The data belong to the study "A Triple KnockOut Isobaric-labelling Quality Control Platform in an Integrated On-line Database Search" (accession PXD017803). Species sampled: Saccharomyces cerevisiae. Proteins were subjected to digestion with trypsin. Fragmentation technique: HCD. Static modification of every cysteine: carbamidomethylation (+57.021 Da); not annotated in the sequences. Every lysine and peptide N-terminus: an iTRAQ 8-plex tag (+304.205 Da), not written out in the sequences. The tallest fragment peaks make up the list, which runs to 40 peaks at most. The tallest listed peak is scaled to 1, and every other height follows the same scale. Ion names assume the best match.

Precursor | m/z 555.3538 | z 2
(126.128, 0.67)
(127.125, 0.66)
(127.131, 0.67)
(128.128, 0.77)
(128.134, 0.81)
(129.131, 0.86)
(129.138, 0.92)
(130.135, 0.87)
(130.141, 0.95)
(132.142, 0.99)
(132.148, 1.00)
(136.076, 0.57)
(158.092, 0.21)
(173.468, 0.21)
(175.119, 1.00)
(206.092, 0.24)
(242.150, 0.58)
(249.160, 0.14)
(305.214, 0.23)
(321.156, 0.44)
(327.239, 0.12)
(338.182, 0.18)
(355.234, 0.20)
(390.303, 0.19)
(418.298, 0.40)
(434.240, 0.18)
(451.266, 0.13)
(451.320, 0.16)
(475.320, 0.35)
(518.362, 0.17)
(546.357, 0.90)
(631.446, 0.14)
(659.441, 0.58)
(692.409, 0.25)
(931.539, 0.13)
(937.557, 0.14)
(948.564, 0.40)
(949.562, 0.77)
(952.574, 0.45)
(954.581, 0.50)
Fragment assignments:
175.119,y1 +R
338.182,y2 +Y
451.266,y3 +L
692.409,y6 +GAL
418.298,b1 +I
475.320,b2 +G
546.357,b3 +A
659.441,b4 +L
158.092,y1-NH3
321.156,y2-NH3
434.240,y3-NH3
390.303,a1
518.362,a3
631.446,a4
242.150,int(GAL)
355.234,int(GALL)
136.076,immonium Y
305.214,cleaved tag
Best match: IGALLYR
Match confidence: 99%
Modifications: only the fixed ones
Formula: C45[13C]7H88N13[15N]O12
Calculated mass: 1108.6911 Da
Precursor error: +1.7 ppm
Share of listed intensity explained: 35%
Organism: Saccharomyces cerevisiae
Order taken from the database: none